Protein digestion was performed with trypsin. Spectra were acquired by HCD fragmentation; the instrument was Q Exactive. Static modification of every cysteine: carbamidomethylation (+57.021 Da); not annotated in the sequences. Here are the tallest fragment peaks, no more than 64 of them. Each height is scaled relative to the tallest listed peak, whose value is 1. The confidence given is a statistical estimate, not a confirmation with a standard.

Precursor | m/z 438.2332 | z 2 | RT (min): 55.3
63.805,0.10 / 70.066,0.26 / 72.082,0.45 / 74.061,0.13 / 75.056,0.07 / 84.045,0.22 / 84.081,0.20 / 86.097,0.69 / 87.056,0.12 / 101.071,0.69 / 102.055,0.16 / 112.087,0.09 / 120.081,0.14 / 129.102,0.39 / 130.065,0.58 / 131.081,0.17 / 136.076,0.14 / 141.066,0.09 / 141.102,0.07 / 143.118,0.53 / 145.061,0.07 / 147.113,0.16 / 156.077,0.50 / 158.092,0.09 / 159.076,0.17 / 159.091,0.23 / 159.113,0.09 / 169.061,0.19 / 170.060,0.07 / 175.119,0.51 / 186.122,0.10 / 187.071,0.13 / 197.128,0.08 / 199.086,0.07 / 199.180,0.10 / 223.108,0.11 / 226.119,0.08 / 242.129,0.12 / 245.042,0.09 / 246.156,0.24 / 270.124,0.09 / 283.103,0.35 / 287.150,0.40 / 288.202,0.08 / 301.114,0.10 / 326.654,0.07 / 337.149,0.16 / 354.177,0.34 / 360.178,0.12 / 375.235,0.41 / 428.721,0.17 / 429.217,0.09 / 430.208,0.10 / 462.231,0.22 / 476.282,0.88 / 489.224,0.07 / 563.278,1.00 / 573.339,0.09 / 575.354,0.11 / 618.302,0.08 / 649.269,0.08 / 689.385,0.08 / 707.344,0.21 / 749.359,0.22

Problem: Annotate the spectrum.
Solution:
- 175.119: y1 +R
- 288.202: y2 +I
- 375.235: y3 +S
- 476.282: y4 +T
- 575.354: y5 +V
- 187.071: b2 +EG
- 301.114: b3 +N
- 158.092: y1-NH3
- 169.061: b2-H2O
- 283.103: b3-H2O
- 102.055: a1
- 159.076: a2
- 72.082: imm(V)
- 74.061: imm(T)
- 84.045: imm(E-H2O)
- 86.097: imm(L/I)
- 87.056: imm(N)
- 112.087: imm(R-NH3)

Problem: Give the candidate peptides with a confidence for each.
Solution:
* EGNVTSIR (prob. 0.99)

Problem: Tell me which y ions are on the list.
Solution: y1, y2, y3, y4 and y5.

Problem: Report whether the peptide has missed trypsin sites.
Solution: Missed cleavages: none.

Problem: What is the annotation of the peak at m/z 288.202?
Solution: That's y2 at m/z 288.202, in other words the last 2 residues (IR), charge 1+.

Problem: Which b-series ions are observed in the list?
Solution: b2 and b3.